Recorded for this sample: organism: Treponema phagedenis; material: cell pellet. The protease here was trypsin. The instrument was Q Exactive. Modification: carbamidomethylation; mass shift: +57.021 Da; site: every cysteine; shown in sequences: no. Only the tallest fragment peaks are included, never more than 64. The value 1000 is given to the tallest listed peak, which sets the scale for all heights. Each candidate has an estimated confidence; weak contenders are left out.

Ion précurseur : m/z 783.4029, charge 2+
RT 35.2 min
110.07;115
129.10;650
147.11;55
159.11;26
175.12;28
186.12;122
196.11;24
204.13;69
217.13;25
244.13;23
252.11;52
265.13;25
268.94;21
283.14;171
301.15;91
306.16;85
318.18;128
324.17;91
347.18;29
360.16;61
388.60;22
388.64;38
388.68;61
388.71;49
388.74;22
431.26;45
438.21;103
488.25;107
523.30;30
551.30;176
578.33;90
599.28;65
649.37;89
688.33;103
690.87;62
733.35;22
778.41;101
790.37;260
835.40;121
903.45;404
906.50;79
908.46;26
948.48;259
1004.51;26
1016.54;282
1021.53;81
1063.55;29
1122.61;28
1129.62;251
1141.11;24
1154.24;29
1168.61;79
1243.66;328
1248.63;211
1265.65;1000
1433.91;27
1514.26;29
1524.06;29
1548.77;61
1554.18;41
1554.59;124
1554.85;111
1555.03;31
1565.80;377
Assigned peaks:
y1-18 129.10
y1 147.11
y2-18 186.12
y2 204.13
b3-18 283.14
b3 301.15
y3 318.18
internal PFD 360.16
y4 431.26
internal KPFD 488.25
y5 578.33
y6 649.37
internal PFDKEA 688.33
y7 778.41
y8 906.50
y9-17 1004.51
y9 1021.53
y10 1168.61
b11 1248.63
y11 1265.65
parent 1565.80
Suggested sequence: DGKPFDKEAFINGK (secure, 99%)
Modified residues: none
Elemental formula: C71H108N18O22
Bond coverage: 11 of 13
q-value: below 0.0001
Source protein: Phosphoglycerate kinase (pgk, A0A0B7GTT2)
Order not shown by the fragments: D1-K3
Apparently also in the isolation window: SVHNLIIGEQTAER, charge 2, m/z 783.92; its peaks: y1 175.12, b3 324.17, b4 438.21, b5 551.30, y6 733.35, y7 790.37, y8 903.45, y9 1016.54, y10 1129.62, y11 1243.66